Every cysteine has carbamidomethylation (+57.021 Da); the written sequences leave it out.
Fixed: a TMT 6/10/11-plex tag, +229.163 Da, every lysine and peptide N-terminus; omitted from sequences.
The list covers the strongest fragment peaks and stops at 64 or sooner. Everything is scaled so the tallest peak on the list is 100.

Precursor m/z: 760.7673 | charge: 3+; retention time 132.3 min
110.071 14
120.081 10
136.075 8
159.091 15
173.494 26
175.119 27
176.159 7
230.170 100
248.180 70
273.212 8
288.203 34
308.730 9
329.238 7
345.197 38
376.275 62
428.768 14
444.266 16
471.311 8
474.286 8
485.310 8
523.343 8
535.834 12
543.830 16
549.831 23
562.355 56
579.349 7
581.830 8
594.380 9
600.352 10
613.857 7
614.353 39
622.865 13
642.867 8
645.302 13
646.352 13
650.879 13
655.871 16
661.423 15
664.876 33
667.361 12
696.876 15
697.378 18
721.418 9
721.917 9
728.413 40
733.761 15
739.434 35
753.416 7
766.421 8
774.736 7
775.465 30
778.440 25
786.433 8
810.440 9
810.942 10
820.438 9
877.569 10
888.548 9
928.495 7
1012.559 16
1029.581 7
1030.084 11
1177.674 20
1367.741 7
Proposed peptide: GKM(ox)ELEETINVWK (confidence 99%)
Mods: oxidation on M3
Intensity explained: 35%
Cleavages seen: 7 of 12
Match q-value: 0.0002
Measured neutral mass: 2279.280 Da
What each peak is: tag ion (230.170), y1 (376.275), y2 (562.355), p-CH4SO^3 (739.434), y4 (775.465), b8^2+i (697.378), b8^2 (696.876), Imm-W (159.091), y3 (661.423), b7^2 (646.352), b10^2+i (810.942), y5 (888.548), b10^2 (810.440), b6^2 (581.830), b9^2 (753.416)

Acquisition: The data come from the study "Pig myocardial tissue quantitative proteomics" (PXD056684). Biological source: Sus scrofa domesticus. Conditions of this sample: strain: Large White; material: myocardial tissue. The enzyme used for digestion was trypsin. Recorded with HCD fragmentation (instrument: Orbitrap Fusion).